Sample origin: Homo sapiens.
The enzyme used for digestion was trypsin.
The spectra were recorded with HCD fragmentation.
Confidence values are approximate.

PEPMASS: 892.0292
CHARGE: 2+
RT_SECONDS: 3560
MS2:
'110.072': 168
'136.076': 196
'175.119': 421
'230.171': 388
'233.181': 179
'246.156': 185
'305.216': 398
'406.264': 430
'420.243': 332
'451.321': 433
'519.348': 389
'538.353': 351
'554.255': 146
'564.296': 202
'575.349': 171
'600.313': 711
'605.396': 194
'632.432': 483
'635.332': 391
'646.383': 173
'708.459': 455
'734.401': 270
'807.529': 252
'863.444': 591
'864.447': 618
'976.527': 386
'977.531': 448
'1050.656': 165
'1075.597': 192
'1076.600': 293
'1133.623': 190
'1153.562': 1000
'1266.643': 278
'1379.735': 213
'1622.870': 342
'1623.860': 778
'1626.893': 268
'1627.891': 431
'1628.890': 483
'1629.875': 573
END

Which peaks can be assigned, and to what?
* 305.216 = intact tag
* 420.243 = b1
* 451.321 = y1
* 538.353 = y2
* 564.296 = b3
* 635.332 = b4
* 708.459 = y4
* 734.401 = b5
* 807.529 = y5
* 863.444 = b6
* 864.447 = b6+i
* 976.527 = b7
* 977.531 = b7+i
* 1075.597 = b8

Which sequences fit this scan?
[TMTpro]-DGSAVEIVGLSK[TMTpro]
How sure: 99%
Other contenders: nothing close

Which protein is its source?
Glycogen debranching enzyme (AGL, P35573), residues 1280 to 1291.

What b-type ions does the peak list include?
b1, b3, b4, b5, b6, b7 and b8.

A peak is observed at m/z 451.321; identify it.
The annotation at m/z 451.321 is y1, which stands for the last residue (K), charge 1+.

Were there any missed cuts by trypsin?
No, none.